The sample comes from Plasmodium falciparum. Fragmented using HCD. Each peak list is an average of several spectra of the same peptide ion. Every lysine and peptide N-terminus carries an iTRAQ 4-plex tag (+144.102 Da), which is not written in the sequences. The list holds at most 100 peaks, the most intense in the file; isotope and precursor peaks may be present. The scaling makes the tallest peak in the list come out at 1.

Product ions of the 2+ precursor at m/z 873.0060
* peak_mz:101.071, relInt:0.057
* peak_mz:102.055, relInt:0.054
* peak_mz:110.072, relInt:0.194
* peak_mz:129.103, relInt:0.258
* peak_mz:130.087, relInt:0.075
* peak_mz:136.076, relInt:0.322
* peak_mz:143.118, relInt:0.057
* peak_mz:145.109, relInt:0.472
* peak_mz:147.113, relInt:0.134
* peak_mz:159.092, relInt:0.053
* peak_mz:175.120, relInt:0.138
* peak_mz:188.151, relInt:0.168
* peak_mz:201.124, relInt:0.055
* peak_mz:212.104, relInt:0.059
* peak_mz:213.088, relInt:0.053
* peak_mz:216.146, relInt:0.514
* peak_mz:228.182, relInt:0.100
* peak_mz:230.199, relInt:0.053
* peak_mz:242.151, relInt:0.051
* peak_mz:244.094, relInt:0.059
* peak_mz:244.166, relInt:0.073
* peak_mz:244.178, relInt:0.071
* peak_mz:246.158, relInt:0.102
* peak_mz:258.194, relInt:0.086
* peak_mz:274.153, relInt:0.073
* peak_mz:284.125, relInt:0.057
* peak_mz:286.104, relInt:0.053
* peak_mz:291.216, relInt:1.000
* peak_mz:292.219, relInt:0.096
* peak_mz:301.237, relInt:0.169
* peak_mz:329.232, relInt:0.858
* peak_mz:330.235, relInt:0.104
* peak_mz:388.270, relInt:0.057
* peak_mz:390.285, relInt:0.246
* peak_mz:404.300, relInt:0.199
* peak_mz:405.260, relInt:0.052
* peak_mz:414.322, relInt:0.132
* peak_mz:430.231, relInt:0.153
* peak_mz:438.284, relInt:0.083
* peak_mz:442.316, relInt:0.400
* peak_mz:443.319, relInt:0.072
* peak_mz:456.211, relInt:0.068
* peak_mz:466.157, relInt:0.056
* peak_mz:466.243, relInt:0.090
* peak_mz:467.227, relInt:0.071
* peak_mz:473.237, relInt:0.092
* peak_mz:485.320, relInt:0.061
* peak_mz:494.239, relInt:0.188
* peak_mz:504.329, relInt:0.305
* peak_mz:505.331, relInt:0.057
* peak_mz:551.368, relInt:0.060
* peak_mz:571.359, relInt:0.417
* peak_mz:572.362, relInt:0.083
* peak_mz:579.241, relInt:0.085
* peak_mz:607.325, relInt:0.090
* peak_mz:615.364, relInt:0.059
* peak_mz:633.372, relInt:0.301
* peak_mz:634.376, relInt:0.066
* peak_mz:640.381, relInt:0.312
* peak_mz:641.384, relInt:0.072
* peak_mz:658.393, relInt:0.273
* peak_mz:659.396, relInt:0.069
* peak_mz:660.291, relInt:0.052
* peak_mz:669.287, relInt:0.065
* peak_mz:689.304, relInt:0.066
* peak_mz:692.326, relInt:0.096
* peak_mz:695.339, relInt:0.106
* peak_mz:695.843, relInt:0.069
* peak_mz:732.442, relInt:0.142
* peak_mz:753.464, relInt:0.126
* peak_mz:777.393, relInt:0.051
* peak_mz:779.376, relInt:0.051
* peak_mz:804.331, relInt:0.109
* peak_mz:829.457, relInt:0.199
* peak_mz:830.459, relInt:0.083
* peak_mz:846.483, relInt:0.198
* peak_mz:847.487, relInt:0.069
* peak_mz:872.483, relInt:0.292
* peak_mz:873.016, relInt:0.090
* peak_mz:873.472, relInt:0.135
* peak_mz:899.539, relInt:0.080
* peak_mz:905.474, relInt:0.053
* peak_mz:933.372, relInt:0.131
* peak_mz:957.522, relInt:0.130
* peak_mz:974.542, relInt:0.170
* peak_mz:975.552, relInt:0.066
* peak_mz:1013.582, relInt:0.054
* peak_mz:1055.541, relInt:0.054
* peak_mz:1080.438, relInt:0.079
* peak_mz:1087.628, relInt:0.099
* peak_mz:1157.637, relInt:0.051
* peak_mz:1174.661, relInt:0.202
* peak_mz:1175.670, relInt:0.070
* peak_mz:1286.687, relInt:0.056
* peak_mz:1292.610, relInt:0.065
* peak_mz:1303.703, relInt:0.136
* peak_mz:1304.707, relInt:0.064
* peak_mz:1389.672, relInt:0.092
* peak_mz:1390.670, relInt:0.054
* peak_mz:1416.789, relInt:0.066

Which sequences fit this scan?
AIIESIQNVENVK (confident)

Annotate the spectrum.
  291.216 y1
  329.232 b2
  216.146 b1
  145.109 cleaved tag
  571.359 b4
  442.316 b3
  640.381 b5-H2O
  504.329 y3
  633.372 y4
  658.393 b5
  390.285 y2
  1174.661 y9
  829.457 y6-NH3
  846.483 y6
  974.542 y7
  301.237 a2
  188.151 a1
  732.442 y5
  1303.703 y10
  414.322 a3
  957.522 y7-NH3
  753.464 b6-H2O
  330.235 b2 isotope
  1087.628 y8
  292.219 y1 isotope
  873.016 precursor^2
  830.459 y6-NH3 isotope
  572.362 b4 isotope
  899.539 b7
  641.384 b5-H2O isotope
  443.319 b3 isotope
  1175.670 y9 isotope
  847.487 y6 isotope
  659.396 b5 isotope
  975.552 y7 isotope
  634.376 y4 isotope
  1416.789 y11
  1304.707 y10 isotope
  615.364 y4-H2O
  244.094 internal EN
  505.331 y3 isotope
  101.071 immonium Q
  1286.687 y10-NH3
  201.124 internal SI
  102.055 immonium E
  1013.582 b8
  242.151 internal IQ
  1157.637 y9-NH3

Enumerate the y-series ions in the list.
y1, y2, y3, y4, y5, y6, y7, y8, y9, y10 and y11.

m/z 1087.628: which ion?
The peak at m/z 1087.628 is assigned to y8, which represents the last 8 residues (IQNVENVK), charge 1+.

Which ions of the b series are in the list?
b1, b2, b3, b4, b5, b7 and b8.